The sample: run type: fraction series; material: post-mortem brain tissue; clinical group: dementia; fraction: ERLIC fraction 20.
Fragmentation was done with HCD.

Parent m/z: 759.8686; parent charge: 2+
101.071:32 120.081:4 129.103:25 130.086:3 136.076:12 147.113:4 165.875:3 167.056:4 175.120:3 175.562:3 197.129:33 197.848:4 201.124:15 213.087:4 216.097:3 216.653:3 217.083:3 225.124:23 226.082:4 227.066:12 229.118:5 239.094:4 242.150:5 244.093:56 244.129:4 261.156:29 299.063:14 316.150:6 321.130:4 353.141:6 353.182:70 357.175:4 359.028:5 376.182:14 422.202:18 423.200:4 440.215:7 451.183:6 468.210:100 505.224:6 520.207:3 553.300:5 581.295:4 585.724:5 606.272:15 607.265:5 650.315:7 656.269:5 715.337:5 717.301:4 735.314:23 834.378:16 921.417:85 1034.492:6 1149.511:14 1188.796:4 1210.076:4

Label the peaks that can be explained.
101.071 = a1, 129.103 = y1-H2O, 130.086 = y1-NH3, 147.113 = y1, 201.124 = internal IS, 216.097 = internal QD-CO, 225.124 = b2-NH3, 229.118 = internal DI, 242.150 = b2, 244.093 = internal QD, 244.129 = y2-NH3, 261.156 = y2, 316.150 = internal DIS, 353.182 = b3-NH3, 357.175 = internal IQD, 376.182 = y3, 468.210 = b4-NH3, 505.224 = y4, 581.295 = b5-NH3, 606.272 = y5, 717.301 = y6-H2O, 735.314 = y6, 834.378 = y7, 921.417 = y8, 1034.492 = y9

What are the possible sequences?
QIQDISVETEDNK
Match confidence: 99%
Close rivals: none in contention

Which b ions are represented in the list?
b2.

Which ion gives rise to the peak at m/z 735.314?
That peak, m/z 735.314, is y6: the last 6 residues (ETEDNK), charge 1+.